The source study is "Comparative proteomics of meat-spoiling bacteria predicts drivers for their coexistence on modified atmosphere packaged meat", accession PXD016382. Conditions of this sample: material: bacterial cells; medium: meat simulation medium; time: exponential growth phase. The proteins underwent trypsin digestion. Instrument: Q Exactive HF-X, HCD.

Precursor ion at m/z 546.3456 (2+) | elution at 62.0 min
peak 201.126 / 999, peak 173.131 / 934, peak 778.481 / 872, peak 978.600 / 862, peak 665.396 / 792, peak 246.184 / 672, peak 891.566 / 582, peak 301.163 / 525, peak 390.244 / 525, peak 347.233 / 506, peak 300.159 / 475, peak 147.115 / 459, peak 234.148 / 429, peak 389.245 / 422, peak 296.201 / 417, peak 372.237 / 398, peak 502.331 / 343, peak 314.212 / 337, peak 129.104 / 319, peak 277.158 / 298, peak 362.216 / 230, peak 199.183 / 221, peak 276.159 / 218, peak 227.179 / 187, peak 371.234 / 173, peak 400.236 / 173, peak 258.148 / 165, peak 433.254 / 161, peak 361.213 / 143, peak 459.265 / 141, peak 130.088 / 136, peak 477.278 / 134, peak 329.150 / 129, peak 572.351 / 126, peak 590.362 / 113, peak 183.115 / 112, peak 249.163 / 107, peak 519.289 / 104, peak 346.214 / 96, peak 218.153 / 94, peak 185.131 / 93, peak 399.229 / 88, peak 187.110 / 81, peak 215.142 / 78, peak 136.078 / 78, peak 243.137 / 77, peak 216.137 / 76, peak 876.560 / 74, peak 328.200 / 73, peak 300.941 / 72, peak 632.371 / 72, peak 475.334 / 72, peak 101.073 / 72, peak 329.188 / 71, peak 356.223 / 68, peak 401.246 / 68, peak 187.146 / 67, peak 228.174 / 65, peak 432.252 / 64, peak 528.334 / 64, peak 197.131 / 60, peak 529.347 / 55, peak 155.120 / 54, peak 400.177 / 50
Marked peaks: 147.115 -> y1, 276.159 -> y2, 389.245 -> y3, 502.331 -> y4, 665.396 -> y5, 778.481 -> y6, 891.566 -> y7, 978.600 -> y8, 201.126 -> b2, 314.212 -> b3, 590.362 -> b5, 129.104 -> y1-H2O, 130.088 -> y1-NH3, 258.148 -> y2-H2O, 371.234 -> y3-H2O, 183.115 -> b2-H2O, 296.201 -> b3-H2O, 572.351 -> b5-H2O, 173.131 -> a2, 199.183 -> internal-IL-CO, 215.142 -> internal-LE-CO, 227.179 -> internal-IL, 243.137 -> internal-LE, 249.163 -> internal-LY-CO, 277.158 -> internal-LY, 356.223 -> internal-LLE, 390.244 -> internal-ILY, 477.278 -> internal-SILY, 519.289 -> internal-YLLE, 136.078 -> Imm-Y
Rank 1: ISILYLLEK 0.99
PTMs: none
Elemental formula: C53H90N10O14
Mass error: +11.8 ppm
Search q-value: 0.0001
Neutral mass: 1090.677 Da
Residues the ladder does not order: none